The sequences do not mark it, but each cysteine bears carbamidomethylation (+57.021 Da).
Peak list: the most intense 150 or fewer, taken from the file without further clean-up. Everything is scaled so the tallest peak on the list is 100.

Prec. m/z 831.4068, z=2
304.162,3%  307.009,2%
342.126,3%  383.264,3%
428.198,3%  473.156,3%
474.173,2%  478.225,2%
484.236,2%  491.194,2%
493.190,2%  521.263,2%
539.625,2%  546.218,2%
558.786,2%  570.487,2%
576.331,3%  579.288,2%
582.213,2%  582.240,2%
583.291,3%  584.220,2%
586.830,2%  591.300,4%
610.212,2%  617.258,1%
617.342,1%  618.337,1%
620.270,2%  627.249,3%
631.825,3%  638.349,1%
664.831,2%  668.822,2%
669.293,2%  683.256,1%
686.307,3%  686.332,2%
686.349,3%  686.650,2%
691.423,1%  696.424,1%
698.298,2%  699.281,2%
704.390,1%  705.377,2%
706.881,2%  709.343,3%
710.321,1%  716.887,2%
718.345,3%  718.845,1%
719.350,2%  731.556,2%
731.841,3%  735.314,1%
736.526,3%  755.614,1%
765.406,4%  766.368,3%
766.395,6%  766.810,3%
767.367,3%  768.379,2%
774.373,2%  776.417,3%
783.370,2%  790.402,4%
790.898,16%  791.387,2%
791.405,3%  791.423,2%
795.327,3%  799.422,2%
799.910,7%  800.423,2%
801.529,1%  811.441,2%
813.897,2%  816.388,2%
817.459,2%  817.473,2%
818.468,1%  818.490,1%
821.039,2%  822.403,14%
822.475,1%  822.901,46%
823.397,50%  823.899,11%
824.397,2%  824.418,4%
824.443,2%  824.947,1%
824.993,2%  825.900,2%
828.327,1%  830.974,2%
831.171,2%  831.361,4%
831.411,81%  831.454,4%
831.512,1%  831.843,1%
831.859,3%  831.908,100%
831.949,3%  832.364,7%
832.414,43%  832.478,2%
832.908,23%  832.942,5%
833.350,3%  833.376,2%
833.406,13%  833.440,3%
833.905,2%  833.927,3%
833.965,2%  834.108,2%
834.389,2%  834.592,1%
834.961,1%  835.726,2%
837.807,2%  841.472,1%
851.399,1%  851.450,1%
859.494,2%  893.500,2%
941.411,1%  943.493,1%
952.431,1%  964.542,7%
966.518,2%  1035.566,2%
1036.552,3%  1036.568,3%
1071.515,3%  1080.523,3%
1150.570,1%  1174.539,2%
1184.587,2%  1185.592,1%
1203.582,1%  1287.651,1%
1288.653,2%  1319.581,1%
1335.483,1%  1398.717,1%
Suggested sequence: QVM(ox)DHAFLLLSSER
Match probability: 0.99
PTMs: oxidation on M3
Theoretical neutral mass: 1660.8243 Da
Error: -15.2 ppm
Explained intensity: 35%
Backbone bonds with an ion: 9 of 13
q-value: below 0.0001
Neutral mass: 1660.799 Da
Order taken from the database: Q1-M3, E13-R14
Labelled peaks:
m/z 304.162: y_2
m/z 478.225: y_4
m/z 591.300: y_5
m/z 704.390: y_6
m/z 817.473: y_7
m/z 964.542: y_8
m/z 1035.566: y_9
m/z 586.830: y_10 2+
m/z 1287.651: y_11
m/z 627.249: b_5
m/z 698.298: b_6
m/z 1071.515: b_9
m/z 1184.587: b_10
m/z 709.343: y_12-NH3 2+
m/z 828.327: b_7-NH3
m/z 941.411: b_8-NH3
m/z 822.403: p-H2O 2+
m/z 822.901: p-NH3 2+
m/z 831.411: p 2+
m/z 823.397: p-NH3 2+ 13C
m/z 823.899: p-NH3 2+ 13C2
m/z 824.397: p-NH3 2+ 13C3
m/z 1185.592: b_10 13C
m/z 1288.653: y_11 13C

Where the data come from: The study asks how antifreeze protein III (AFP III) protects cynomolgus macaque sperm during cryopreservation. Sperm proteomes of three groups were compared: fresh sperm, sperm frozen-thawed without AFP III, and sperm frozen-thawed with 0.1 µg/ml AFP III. Experimental condition: organism: Macaca fascicularis; material: sperm. The sample was digested using trypsin. What were the spectra measured on? timsTOF Pro.